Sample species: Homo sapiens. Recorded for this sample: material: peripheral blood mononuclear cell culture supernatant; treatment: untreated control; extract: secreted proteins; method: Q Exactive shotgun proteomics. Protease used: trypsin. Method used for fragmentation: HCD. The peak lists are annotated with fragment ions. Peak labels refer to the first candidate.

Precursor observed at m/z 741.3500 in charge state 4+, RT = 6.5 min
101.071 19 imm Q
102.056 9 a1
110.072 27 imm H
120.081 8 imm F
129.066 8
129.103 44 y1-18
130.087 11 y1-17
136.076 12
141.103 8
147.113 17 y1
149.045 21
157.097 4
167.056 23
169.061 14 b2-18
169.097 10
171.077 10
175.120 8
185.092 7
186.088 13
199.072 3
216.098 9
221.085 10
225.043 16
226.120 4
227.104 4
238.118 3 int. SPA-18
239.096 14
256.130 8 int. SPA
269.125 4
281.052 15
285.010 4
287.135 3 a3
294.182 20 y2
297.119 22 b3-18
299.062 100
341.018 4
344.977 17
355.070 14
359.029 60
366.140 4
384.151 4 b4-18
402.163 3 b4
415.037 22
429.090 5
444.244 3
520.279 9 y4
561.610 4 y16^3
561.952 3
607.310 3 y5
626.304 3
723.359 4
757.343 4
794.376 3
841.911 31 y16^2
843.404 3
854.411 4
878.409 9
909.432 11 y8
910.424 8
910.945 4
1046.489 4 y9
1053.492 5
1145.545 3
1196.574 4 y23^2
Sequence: EGQSPASQAGTQHPPAQATAHSQSSPEFK at M+1, very likely
PTMs: none | Calculated monoisotopic mass: 2960.3649 Da | Explained intensity: 36% | Protein: Ras and Rab interactor 3 (RIN3, Q8TB24) | Precursor neutral mass: 2961.371 Da (M+1 peak)